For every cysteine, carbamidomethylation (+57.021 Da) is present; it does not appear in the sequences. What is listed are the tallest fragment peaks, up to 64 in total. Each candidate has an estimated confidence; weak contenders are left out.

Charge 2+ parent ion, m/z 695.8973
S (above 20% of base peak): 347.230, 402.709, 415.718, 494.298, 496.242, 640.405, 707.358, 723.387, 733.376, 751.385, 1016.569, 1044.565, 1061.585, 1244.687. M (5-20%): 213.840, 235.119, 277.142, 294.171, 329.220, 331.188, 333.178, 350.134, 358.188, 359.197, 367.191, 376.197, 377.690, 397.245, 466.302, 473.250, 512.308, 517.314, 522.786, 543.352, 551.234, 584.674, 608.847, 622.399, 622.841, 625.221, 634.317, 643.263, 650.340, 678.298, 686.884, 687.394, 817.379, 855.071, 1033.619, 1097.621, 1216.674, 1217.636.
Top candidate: RHPTGTTPPVK(lac)K, probability 0.75
Precursor neutral mass: 1389.780 Da
Fragment ions: 235.119 (HP internal) | 277.142 (b2-NH3) | 294.171 (b2) | 329.220 (y2-H2O) | 347.230 (y2) | 367.191 (b7-H2O^2+) | 376.197 (b7^2+) | 397.245 (PVK(lac) internal) | 415.718 (b8-H2O^2+) | 473.250 (b9^2+) | 494.298 (PPVK(lac) internal) | 522.786 (b10^2+) | 543.352 (y4) | 608.847 (y11-H2O^2+) | 622.841 (b11^2+) | 640.405 (y5) | 650.340 (b6) | 686.884 (precursor-H2O^2+) | 687.394 (precursor-NH3^2+) | 723.387 (a7) | 733.376 (b7-H2O) | 751.385 (b7) | 1016.569 (a10) | 1044.565 (b10) | 1097.621 (y10) | 1216.674 (y11-H2O) | 1244.687 (b11)

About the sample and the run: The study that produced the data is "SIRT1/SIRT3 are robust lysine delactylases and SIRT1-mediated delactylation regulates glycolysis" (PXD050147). Sampled organism(s): Homo sapiens. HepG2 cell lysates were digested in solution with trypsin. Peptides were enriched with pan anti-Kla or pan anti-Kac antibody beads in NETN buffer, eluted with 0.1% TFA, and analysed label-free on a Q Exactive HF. The sample: strain: HepG2; material: cells; health: hepatoblastoma; genotype: wild type; extract: lysine lactylation peptide enrichment (pan anti-Kla). Proteins were cut into peptides with trypsin. The spectra come from Q Exactive HF, and fragmentation was by HCD.